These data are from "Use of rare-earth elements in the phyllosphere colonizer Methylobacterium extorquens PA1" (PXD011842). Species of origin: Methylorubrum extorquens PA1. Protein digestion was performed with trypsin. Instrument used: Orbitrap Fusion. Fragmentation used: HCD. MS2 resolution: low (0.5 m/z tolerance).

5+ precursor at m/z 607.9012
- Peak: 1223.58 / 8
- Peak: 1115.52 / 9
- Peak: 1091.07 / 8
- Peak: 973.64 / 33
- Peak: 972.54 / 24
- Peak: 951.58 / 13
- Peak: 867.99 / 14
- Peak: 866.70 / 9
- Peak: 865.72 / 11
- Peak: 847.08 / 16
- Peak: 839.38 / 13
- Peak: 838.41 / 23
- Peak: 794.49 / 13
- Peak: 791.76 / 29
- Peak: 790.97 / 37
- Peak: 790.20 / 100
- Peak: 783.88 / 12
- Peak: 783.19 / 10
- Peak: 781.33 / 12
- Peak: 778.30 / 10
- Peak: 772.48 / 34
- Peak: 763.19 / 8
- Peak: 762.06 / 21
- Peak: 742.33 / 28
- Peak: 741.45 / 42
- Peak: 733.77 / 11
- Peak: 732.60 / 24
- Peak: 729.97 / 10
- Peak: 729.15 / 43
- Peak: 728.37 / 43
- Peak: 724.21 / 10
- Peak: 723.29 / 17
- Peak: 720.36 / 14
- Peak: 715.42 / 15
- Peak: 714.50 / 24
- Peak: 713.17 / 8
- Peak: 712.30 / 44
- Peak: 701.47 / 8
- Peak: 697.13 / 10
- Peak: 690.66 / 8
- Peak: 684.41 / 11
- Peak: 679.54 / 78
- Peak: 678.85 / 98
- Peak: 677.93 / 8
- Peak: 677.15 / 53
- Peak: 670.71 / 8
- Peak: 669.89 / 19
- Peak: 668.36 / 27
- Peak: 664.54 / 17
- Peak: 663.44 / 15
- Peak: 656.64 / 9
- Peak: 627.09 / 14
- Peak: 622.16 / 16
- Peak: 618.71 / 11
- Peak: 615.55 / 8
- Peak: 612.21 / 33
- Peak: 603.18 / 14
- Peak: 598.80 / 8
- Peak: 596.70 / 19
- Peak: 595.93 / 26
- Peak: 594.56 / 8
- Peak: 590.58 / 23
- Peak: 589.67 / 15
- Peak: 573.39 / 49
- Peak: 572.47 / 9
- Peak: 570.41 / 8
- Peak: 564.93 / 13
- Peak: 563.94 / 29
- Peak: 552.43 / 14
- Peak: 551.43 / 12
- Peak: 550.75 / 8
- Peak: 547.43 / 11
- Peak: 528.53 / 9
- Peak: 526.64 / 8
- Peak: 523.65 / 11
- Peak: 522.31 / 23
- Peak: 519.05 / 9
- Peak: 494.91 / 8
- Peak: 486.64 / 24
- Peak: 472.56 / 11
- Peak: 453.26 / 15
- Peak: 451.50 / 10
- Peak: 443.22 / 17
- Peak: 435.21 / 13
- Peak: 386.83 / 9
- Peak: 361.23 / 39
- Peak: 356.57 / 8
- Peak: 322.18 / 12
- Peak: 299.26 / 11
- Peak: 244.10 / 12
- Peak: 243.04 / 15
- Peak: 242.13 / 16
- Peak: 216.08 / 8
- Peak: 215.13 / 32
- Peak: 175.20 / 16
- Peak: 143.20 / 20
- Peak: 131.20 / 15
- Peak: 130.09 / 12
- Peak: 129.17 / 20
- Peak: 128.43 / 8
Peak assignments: 678.85 is b12²⁺, 677.15 is y12²⁺, 573.39 is y5, 728.37 is b13²⁺, 741.45 is y13²⁺, 361.23 is y3, 714.50 is b6, 838.41 is y7, 242.13 is b2, 622.16 is b11²⁺, 175.20 is y1, 951.58 is y8, 839.38 is y7 iso1, 684.41 is y6-NH3 or y19³⁺, 778.30 is b14²⁺, 615.55 is b5, 356.57 is b3, 701.47 is y6
Ranking:
  IKNQMVRDEAGNVVEGGWTLHQPDGER | 99%
PTMs: none
Elemental formula: C128H203N41O43S
Theoretical neutral mass: 3034.4679 Da
Cleavages seen: 15 of 26
Order not fixed by the main ion series: I1-K2, Q4-M5, R7-G11, G16-T19, P23-D24, G25-E26